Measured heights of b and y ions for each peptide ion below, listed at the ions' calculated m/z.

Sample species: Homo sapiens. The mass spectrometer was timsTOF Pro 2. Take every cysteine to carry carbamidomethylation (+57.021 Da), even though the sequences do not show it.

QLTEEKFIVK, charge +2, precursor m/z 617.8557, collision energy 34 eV
246.181 999 [y2+]; 763.471 504 [y6+]; 892.514 451 [y7+]; 634.429 221 [y5+]; 1106.646 177 [y9+]; 993.562 124 [y8+]; 506.334 97 [y4+]; 876.446 97 [b7+]

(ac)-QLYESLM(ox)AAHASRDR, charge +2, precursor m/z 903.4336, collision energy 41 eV
883.449 999 [y8+]; 923.418 960 [b7+]; 994.455 884 [b8+]; 741.375 845 [y6+]; 1065.492 768 [b9+]; 812.412 519 [y7+]

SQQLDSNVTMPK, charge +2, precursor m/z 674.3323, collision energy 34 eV
244.166 999 [y2+]; 344.156 661 [b3+]; 1132.567 597 [y10+]; 457.241 545 [b4+]; 572.267 480 [b5+]; 891.424 389 [y8+]; 476.254 298 [y4+]; 1004.508 260 [y9+]
375.206 143 [y3+]

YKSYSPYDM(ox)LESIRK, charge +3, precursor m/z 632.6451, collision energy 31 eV
632.373 999 [y5+]; 292.166 903 [b2+]; 634.321 891 [y10++]; 1170.582 855 [y9+]; 802.885 842 [y13++]; 303.214 554 [y2+]; 379.198 518 [b3+]; 504.263 518 [y8++]
889.409 518 [b7+]; 745.457 505 [y6+]; 677.837 457 [y11++]; 797.361 313 [b13++]; 503.330 289 [y4+]; 866.932 289 [y14++]; 1004.436 289 [b8+]; 542.261 241 [b4+]
446.750 156 [y7++]; 629.293 144 [b5+]; 585.795 132 [y9++]; 726.346 120 [b6+]; 759.369 120 [y12++]; 892.492 120 [y7+]; 1267.635 120 [y10+]

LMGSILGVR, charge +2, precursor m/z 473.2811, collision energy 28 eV
701.430 999 [y7+]; 832.471 427 [y8+]; 389.185 268 [b4+]; 331.209 232 [y3+]; 644.409 124 [y6+]; 444.293 118 [y4+]; 557.377 118 [y5+]; 245.132 67 [b2+]

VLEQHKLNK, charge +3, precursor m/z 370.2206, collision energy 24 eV
639.394 999 [y5+]; 502.335 886 [y4+]; 505.293 808 [y8++]; 374.240 737 [y3+]; 261.156 566 [y2+]; 384.230 546 [y6++]; 448.751 520 [y7++]; 320.200 458 [y5++]
767.452 345 [y6+]; 368.211 273 [b6++]; 607.320 268 [b5+]; 735.415 216 [b6+]; 342.202 175 [b3+]; 896.495 139 [y7+]

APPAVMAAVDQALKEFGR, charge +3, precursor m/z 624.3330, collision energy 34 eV
567.296 999 [b6+]; 379.209 913 [y3+]; 948.526 586 [y8+]; 718.372 551 [y13++]; 1162.621 500 [y10+]; 1233.659 207 [y11+]; 1304.696 207 [y12+]; 1063.553 190 [y9+]
508.251 172 [y4+]

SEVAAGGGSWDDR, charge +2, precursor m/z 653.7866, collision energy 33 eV
458.225 999 [b5+]; 849.349 662 [y8+]; 290.146 651 [y2+]; 920.386 651 [y9+]; 316.150 616 [b3+]; 387.187 616 [b4+]; 792.327 581 [y7+]; 591.252 511 [y4+]
991.423 488 [y10+]; 735.306 453 [y6+]; 1090.491 441 [y11+]; 678.284 244 [y5+]; 515.246 116 [b6+]

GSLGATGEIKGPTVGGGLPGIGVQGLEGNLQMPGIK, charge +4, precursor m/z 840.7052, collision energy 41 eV
414.271 999 [y4+]; 1086.561 537 [y10+]; 545.312 517 [y5+]; 957.519 517 [y9+]; 543.784 482 [y10++]; 1169.616 428 [b13+]; 786.454 387 [y7+]; 1068.568 380 [b12+]
855.964 353 [y17++]; 786.399 340 [b9+]; 487.251 285 [b6+]; 1199.645 285 [y11+]; 337.189 251 [y6++]; 742.401 238 [y14++]; 988.544 238 [b23++]; 1256.667 238 [y12+]
628.837 231 [y12++]; 1081.084 224 [b25++]; 1408.771 204 [y29++]; 691.867 190 [b16++]; 910.499 177 [b21++]; 544.273 170 [b7+]; 1052.573 163 [b24++]; 1540.815 150 [y15+]
1552.833 150 [b18+]; 486.261 136 [b11++]; 1046.565 82 [y22++]; 386.203 75 [b5+]; 673.370 75 [y6+]; 673.315 68 [b8+]; 914.494 68 [b10+]; 1268.684 68 [b14+]
1384.725 68 [y13+]

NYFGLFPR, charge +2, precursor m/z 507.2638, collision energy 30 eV
736.414 999 [y6+]; 589.346 964 [y5+]; 899.477 423 [y7+]; 532.324 259 [y4+]; 419.240 118 [y3+]

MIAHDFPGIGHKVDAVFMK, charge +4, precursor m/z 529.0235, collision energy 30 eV
537.792 999 [y9++]; 715.323 630 [b6+]; 1304.657 540 [b12+]; 937.518 522 [y8+]; 425.222 477 [y3+]; 699.882 477 [y13++]; 453.228 432 [b4+]; 595.327 378 [y5+]
622.845 360 [y11++]; 278.153 270 [y2+]; 588.785 225 [b11++]; 566.303 207 [y10++]; 651.355 198 [y12++]; 710.354 135 [y6+]; 568.255 108 [b5+]; 809.423 108 [y7+]
1518.752 90 [b14+]

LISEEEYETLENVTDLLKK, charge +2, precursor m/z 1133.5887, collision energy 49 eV
701.335 999 [b6+]; 993.441 935 [b8+]; 1094.489 723 [b9+]; 501.376 510 [y4+]; 1402.779 468 [y12+]; 1273.736 425 [y11+]

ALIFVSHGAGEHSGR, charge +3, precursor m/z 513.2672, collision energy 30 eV
497.726 999 [y10++]; 385.681 859 [y8++]; 620.794 840 [y12++]; 768.440 738 [b7+]; 642.295 681 [y6+]; 713.333 532 [y7+]; 770.354 486 [y8+]; 454.210 430 [y9++]
677.337 345 [y13++]; 994.445 345 [y10+]; 547.260 280 [y11++]; 456.231 233 [y4+]; 1093.513 233 [y11+]; 319.172 196 [y3+]; 298.213 93 [b3+]